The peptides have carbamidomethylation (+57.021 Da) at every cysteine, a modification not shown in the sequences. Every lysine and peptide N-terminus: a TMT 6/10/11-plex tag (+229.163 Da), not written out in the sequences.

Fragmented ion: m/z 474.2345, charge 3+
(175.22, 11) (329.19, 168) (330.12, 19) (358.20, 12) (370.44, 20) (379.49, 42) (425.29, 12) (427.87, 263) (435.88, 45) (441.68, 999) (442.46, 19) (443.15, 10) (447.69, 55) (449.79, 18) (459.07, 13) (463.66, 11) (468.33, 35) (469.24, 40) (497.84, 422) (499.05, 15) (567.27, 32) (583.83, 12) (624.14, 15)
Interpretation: QPQRDAS(+79.97)PGR
Estimated confidence: 99%
Modifications: phosphorylation on S7; Formula: C52[13C]4H95N19[15N]O21P; Share of listed intensity explained: 86%; Cleavages seen: 3 of 9; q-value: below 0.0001; From protein: Synapsin-1 (Syn1, O88935); Position in protein: 421-430; Neutral mass: 1419.682 Da
Fragment matches:
y(3)	329.19
y(5)	567.27
b(4) 2+	370.44
b(5) 2+	427.87
y(5)-H3PO4	469.24
b(7)-H3PO4 2+	497.84
precursor-H3PO4 3+	441.68
precursor-H2O 3+	468.33

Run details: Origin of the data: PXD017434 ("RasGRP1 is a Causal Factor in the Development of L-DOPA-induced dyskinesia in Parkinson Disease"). This one is from Mus musculus. The study asks how striatal RasGRP1 contributes to L-DOPA-induced dyskinesia in a 6-hydroxydopamine lesioned mouse model of Parkinson disease. Striatum from wild type and RasGRP1 knockout mice treated with L-DOPA was analysed by TMT-labelled phosphoproteomics, with both genotypes multiplexed in each plex. Experimental condition: material: striatum; treatment: L-DOPA; extract: phosphopeptide enrichment (Fe-NTA). Digested with trypsin. Instrument used: Orbitrap Fusion. Fragmentation used: CID. Low-resolution MS/MS; allow 0.5 m/z on fragment masses.